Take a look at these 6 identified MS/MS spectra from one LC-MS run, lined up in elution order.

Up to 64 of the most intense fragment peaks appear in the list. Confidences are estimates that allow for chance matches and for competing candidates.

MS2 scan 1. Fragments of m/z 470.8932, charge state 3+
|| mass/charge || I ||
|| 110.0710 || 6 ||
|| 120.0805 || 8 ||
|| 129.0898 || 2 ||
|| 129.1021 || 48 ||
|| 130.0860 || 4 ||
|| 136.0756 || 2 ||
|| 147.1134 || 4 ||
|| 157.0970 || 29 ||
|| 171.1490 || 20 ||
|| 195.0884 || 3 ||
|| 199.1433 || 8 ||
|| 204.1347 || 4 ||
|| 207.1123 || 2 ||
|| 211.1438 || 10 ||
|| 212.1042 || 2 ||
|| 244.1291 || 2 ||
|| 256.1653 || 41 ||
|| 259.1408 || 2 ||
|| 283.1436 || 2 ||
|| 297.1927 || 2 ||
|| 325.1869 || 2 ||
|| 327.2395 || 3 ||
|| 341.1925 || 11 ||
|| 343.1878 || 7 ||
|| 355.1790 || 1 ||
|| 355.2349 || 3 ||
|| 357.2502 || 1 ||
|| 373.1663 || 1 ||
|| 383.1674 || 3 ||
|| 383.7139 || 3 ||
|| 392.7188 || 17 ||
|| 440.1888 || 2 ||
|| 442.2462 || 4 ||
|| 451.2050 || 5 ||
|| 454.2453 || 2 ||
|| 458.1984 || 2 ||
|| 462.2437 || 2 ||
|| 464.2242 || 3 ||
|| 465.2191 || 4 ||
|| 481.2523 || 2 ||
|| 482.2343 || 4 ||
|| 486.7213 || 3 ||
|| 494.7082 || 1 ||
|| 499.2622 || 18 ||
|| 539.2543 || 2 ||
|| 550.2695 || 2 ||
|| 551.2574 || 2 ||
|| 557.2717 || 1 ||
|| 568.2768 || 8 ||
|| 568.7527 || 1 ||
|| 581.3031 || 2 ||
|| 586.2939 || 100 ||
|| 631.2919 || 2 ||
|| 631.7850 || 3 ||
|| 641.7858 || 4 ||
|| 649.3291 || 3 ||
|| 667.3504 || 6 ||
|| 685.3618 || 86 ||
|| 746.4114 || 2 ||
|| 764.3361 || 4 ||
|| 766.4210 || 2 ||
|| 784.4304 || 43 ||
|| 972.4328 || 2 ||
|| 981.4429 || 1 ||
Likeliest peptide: KFYAHDENSTAK
Reliability: 90%
Elemental formula: C62H91N17O21
Explained intensity: 17%
Bonds covered: 5 of 11
Assignments: 147.1134 (y1), 764.3361 (y7), 451.2050 (y8²⁺), 972.4328 (y9), 486.7213 (y9²⁺), 641.7858 (y11²⁺), 129.1021 (y1-H2O), 130.0860 (y1-NH3), 259.1408 (b2-NH3), 373.1663 (b6-NH3²⁺), 494.7082 (b8-NH3²⁺), 465.2191 (precursor-NH3³⁺), 110.0710 (imm H), 120.0805 (imm F), 136.0756 (imm Y)

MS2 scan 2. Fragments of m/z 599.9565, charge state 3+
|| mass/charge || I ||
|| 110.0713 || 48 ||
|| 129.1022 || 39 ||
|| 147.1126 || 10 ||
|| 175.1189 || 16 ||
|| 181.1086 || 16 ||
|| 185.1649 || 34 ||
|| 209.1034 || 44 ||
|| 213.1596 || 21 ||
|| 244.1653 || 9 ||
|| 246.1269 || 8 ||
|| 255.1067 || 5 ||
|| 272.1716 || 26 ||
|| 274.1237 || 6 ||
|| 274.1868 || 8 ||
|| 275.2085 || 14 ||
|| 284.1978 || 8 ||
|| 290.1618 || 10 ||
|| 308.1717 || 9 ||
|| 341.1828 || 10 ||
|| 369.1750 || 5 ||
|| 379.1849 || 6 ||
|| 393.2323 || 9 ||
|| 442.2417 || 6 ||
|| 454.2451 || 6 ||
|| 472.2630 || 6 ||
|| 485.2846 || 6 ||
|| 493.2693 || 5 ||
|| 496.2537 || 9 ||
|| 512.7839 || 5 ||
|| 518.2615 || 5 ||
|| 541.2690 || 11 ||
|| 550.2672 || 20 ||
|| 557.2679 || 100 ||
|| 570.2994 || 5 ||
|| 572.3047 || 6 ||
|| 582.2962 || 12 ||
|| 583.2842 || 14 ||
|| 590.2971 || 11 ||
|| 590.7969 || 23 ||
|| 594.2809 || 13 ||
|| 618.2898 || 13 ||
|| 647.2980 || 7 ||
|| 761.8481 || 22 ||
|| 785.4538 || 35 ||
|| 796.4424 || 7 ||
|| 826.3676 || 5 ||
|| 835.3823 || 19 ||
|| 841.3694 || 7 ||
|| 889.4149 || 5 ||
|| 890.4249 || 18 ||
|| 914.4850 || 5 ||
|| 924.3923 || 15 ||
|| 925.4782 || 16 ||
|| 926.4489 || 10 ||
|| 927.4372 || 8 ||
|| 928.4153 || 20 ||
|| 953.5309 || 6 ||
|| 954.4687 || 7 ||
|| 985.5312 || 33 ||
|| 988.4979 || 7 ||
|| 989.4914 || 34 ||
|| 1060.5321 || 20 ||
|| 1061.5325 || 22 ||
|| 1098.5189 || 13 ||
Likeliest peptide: KFSEAHGISGHEDEVR
Reliability: 99%
Elemental formula: C76H116N24O27
Explained intensity: 22%
Bonds covered: 11 of 15
Assignments: 175.1189 (y1), 274.1868 (y2), 518.2615 (y4), 647.2980 (y5), 841.3694 (y7), 928.4153 (y8), 1098.5189 (y10), 618.2898 (y11²⁺), 761.8481 (y14²⁺), 835.3823 (y15²⁺), 379.1849 (b7²⁺), 826.3676 (y15-H2O²⁺), 594.2809 (precursor-NH3³⁺), 308.1717 (internal-HGI), 110.0713 (imm H)

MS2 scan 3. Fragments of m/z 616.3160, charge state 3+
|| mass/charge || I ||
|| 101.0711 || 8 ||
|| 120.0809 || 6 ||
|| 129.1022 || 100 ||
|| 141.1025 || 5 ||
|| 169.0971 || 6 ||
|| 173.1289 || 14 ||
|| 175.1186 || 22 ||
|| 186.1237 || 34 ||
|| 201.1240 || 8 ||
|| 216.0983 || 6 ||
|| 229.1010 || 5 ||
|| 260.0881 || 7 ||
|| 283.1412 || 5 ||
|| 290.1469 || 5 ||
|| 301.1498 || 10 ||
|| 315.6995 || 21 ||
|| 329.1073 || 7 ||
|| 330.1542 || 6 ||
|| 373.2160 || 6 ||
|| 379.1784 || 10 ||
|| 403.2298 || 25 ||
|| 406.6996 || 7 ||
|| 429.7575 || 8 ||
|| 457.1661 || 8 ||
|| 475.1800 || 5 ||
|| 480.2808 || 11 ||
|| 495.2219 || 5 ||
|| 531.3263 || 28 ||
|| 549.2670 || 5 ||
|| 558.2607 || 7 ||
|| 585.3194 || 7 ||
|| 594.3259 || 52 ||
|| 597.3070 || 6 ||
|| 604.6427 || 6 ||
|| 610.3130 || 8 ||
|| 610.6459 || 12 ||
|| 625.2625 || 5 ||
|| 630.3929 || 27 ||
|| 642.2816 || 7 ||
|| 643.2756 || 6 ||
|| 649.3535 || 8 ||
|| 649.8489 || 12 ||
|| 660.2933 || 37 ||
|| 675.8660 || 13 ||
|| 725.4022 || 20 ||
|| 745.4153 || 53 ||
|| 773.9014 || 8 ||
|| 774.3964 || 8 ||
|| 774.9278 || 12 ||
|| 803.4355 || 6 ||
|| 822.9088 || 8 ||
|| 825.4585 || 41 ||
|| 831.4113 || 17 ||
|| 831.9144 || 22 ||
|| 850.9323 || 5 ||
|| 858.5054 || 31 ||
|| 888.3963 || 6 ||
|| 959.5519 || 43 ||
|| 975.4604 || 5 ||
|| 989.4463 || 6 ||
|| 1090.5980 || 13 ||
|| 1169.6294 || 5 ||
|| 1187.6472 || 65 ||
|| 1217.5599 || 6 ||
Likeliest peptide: GKDGSSQPMTLDVKLDR
Reliability: 99%
Elemental formula: C76H131N23O28S
Explained intensity: 71%
Bonds covered: 13 of 16
Assignments: 175.1186 (y1), 290.1469 (y2), 403.2298 (y3), 531.3263 (y4), 630.3929 (y5), 315.6995 (y5²⁺), 745.4153 (y6), 373.2160 (y6²⁺), 858.5054 (y7), 429.7575 (y7²⁺), 959.5519 (y8), 480.2808 (y8²⁺), 1090.5980 (y9), 1187.6472 (y10), 594.3259 (y10²⁺), 773.9014 (y14²⁺), 831.4113 (y15²⁺), 597.3070 (y16³⁺), 186.1237 (b2), 301.1498 (b3), 660.2933 (b7), 379.1784 (b8²⁺), 888.3963 (b9), 989.4463 (b10), 495.2219 (b10²⁺), 1217.5599 (b12), 1169.6294 (y10-H2O), 585.3194 (y10-H2O²⁺), 649.3535 (y11-H2O²⁺), 649.8489 (y11-NH3²⁺), 822.9088 (y15-NH3²⁺), 169.0971 (b2-NH3), 283.1412 (b3-H2O), 642.2816 (b7-H2O), 643.2756 (b7-NH3), 610.3130 (precursor-H2O³⁺), 610.6459 (precursor-NH3³⁺), 216.0983 (internal-SQ), 229.1010 (internal-PM), 260.0881 (internal-DGS), 558.2607 (internal-PMTLD), 101.0711 (imm Q), 774.3964 (y14²⁺ isotope), 831.9144 (y15²⁺ isotope)

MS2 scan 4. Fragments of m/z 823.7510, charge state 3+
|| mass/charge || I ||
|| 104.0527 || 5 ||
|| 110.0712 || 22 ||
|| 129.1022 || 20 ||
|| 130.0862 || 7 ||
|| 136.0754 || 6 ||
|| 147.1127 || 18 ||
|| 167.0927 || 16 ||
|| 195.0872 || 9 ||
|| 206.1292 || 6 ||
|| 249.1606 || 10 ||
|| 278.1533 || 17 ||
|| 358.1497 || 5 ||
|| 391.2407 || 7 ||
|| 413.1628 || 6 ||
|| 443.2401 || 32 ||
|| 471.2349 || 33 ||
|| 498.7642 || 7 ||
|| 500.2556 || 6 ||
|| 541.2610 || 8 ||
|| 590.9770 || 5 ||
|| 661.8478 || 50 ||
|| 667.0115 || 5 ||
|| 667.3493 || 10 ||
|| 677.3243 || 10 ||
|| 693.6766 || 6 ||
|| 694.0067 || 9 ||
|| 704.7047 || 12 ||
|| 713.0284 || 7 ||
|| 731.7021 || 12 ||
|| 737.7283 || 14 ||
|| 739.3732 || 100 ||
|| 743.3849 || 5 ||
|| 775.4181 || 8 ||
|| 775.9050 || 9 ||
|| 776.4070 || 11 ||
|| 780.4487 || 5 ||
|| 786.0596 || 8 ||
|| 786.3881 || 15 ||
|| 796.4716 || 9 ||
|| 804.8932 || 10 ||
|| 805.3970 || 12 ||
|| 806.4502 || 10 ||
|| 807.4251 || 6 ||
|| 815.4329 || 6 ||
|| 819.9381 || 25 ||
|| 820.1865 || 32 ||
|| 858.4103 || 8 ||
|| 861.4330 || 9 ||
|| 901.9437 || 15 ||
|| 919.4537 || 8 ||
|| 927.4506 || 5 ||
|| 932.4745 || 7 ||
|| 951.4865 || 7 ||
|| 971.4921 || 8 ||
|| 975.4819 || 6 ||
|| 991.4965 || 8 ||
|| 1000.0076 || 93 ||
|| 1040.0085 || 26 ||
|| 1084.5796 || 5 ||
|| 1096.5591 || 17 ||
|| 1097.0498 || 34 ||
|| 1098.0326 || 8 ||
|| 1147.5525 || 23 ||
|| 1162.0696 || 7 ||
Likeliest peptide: LYGHPVHDIDQRQYLNELMK
Reliability: 99%
Elemental formula: C110H169N31O32S
Explained intensity: 61%
Bonds covered: 11 of 19
Assignments: 147.1127 (y1), 278.1533 (y2), 391.2407 (y3), 661.8478 (y10²⁺), 775.9050 (y12²⁺), 901.9437 (y14²⁺), 951.4865 (y15²⁺), 1000.0076 (y16²⁺), 1097.0498 (y18²⁺), 731.7021 (y18³⁺), 786.0596 (y19³⁺), 471.2349 (b4), 667.3493 (b6), 919.4537 (b8), 1147.5525 (b10), 975.4819 (b16²⁺), 1040.0085 (b17²⁺), 1096.5591 (b18²⁺), 1162.0696 (b19²⁺), 129.1022 (y1-H2O), 130.0862 (y1-NH3), 991.4965 (y16-NH3²⁺), 249.1606 (a2), 443.2401 (a4), 167.0927 (internal-GH-CO), 195.0872 (internal-GH), 358.1497 (internal-YGH), 677.3243 (internal-PVHDID), 104.0527 (imm M), 110.0712 (imm H), 136.0754 (imm Y), 776.4070 (y12²⁺ isotope), 786.3881 (y19³⁺ isotope)

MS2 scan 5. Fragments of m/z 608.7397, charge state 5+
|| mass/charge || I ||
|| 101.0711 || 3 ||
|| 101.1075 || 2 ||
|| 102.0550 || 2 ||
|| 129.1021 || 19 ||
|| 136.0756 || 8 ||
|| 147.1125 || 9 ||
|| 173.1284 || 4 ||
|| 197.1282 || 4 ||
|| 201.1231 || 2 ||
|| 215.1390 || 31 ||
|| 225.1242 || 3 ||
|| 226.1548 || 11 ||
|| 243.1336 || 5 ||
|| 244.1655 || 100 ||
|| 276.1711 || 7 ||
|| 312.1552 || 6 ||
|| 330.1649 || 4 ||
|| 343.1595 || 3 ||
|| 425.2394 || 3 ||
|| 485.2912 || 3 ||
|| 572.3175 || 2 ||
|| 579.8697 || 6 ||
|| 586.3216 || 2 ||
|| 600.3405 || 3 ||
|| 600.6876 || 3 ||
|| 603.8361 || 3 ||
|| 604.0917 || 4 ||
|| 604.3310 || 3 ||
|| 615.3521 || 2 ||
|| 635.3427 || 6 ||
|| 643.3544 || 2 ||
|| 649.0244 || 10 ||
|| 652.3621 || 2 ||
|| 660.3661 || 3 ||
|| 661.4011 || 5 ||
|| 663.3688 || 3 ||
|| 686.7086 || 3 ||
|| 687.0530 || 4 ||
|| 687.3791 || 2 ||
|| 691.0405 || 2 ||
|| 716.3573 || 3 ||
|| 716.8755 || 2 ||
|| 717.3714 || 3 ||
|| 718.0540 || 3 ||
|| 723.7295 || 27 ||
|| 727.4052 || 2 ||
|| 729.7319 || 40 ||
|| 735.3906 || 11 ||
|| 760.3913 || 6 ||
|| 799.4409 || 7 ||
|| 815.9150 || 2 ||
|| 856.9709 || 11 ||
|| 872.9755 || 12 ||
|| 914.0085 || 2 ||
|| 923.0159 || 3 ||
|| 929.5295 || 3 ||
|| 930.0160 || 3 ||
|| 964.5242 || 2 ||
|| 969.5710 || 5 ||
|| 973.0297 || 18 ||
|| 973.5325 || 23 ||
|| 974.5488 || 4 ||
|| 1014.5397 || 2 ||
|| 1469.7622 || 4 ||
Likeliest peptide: HKAPIKLITGVYAQSYGQDPLVEEVRK
Reliability: 90%
Elemental formula: C138H223N37O40
Explained intensity: 17%
Bonds covered: 8 of 26
Assignments: 147.1125 (y1), 660.3661 (y5), 969.5710 (y8), 485.2912 (y8²⁺), 635.3427 (y11²⁺), 716.8755 (y12²⁺), 760.3913 (y13²⁺), 579.8697 (b11²⁺), 661.4011 (b12²⁺), 691.0405 (b19³⁺), 129.1021 (y1-H2O), 815.9150 (y14-NH3²⁺), 101.0711 (imm Q), 101.1075 (imm K), 102.0550 (imm E), 136.0756 (imm Y), 717.3714 (y12²⁺ isotope)

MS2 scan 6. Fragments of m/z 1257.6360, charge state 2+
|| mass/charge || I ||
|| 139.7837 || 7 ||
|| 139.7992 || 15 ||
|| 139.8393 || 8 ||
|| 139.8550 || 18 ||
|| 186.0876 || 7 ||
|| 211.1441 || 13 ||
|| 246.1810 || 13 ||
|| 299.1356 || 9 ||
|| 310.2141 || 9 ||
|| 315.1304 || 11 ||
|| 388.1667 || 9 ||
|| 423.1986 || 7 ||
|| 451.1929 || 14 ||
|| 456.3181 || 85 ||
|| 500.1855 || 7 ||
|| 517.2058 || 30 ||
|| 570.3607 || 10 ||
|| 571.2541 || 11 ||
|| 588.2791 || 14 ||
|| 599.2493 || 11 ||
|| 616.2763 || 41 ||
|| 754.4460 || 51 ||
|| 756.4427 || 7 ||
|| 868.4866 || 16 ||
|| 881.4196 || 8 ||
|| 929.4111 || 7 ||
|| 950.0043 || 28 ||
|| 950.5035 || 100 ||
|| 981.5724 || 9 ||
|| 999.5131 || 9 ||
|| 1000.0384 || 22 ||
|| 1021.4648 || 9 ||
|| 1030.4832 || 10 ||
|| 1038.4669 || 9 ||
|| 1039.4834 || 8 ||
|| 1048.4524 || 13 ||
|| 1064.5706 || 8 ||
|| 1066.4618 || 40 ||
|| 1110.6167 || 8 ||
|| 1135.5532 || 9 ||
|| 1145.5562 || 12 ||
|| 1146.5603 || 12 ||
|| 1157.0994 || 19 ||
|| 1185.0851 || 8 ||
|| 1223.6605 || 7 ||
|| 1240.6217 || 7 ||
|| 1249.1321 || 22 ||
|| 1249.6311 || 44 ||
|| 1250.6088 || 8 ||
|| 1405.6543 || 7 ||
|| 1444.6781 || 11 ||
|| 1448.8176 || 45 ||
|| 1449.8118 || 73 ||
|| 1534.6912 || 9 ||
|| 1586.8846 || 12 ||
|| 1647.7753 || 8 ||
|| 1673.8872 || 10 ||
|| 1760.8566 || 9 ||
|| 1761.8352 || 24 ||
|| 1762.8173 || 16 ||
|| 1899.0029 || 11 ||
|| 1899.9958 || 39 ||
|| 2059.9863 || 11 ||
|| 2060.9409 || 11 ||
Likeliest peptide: AMGQEVPESHPQLELNPSNPLVK
Reliability: 99%
Elemental formula: C109H176N30O36S
Explained intensity: 58%
Bonds covered: 12 of 22
Assignments: 246.1810 (y2), 456.3181 (y4), 570.3607 (y5), 754.4460 (y7), 868.4866 (y8), 981.5724 (y9), 1110.6167 (y10), 1448.8176 (y13), 1899.0029 (y17), 950.0043 (y17²⁺), 388.1667 (b4), 517.2058 (b5), 616.2763 (b6), 929.4111 (b9), 1066.4618 (b10), 500.1855 (b5-NH3), 599.2493 (b6-NH3), 1048.4524 (b10-H2O), 1021.4648 (b19-NH3²⁺), 588.2791 (a6), 1038.4669 (a10), 1249.1321 (precursor-NH3²⁺), 186.0876 (internal-GQ), 211.1441 (internal-PL), 299.1356 (internal-NPS), 310.2141 (internal-PLV), 315.1304 (internal-GQE), 451.1929 (internal-PESH), 1249.6311 (precursor-NH3²⁺ isotope), 1449.8118 (y13 isotope)

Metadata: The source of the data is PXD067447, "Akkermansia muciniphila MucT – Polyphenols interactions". The sample was taken from Akkermansia muciniphila ATCC BAA-835. Recorded for this sample: strain: MucT (ATCC BAA-835); material: cells; medium: basal medium; treatment: vehicle control; time: 12 h. Protease: trypsin. For these measurements the instrument was Orbitrap Exploris 480 and fragmentation was done by HCD.